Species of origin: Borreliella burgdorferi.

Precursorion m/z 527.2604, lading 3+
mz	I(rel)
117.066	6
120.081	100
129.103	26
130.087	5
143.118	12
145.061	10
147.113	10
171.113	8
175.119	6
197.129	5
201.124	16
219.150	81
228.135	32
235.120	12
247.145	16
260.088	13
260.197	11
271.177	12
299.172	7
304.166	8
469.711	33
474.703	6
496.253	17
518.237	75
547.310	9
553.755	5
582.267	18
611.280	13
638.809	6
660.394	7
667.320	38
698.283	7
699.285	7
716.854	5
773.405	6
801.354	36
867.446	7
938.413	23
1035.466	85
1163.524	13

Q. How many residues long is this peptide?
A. Residue count: 14.

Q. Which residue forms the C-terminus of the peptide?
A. K, that is, lysine.

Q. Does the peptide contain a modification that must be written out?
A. Yes, namely oxidation on M3.

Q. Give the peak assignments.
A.
y1: 147.113
y2: 260.197
b4: 518.237
b8: 938.413
b8++: 469.711
b9: 1035.466
b10++: 553.755
b11++: 611.280
y1-H2O: 129.103
y1-NH3: 130.087
b2-NH3++: 120.081

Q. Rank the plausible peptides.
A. VRM[Oxidation]DFGTDPADVLK
Match probability: 90%

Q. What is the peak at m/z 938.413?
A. m/z 938.413 represents b8, namely the first 8 residues (VRMDFGTD), charge 1+.

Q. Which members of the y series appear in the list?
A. y1 and y2.

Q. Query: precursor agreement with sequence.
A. m/z (calc) = 527.2643; error = -7.5 ppm.